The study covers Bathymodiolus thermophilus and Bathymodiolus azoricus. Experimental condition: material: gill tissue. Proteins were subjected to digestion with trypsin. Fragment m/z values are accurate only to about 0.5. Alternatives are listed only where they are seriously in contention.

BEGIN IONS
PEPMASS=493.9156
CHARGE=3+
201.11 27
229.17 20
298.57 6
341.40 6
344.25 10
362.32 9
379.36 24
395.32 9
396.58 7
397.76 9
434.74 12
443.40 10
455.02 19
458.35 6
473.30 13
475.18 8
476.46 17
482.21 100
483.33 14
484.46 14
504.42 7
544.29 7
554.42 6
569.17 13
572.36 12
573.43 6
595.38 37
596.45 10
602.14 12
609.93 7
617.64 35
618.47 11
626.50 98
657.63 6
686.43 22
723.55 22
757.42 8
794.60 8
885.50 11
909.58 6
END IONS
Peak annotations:
229.17 b(2)
344.25 b(3)
362.32 y(6)²⁺
379.36 b(7)²⁺
395.32 y(3)
397.76 y(7)²⁺
443.40 b(8)²⁺
455.02 y(8)²⁺
473.30 b(4)
482.21 y(4)
483.33 y(4) isotope
504.42 y(9)²⁺
544.29 a(5)
554.42 b(5)-H2O
569.17 y(10)²⁺
572.36 b(5)
573.43 b(5) isotope
595.38 y(5)
596.45 y(5) isotope
617.64 y(11)-H2O²⁺
626.50 y(11)²⁺
686.43 b(6)
723.55 y(6)
757.42 b(7)
794.60 y(7)
885.50 b(8)
Sequence: DIDEVNAQISTFK
Conf.: very high, 99%
Modified residues: none
Molecular formula: C64H102N16O24
Theoretical neutral mass: 1478.7253 Da
Mass error: -0.2 ppm
Share of listed intensity explained: 79%
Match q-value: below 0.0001
Residues whose order the peaks leave open: D1-I2, T11-K13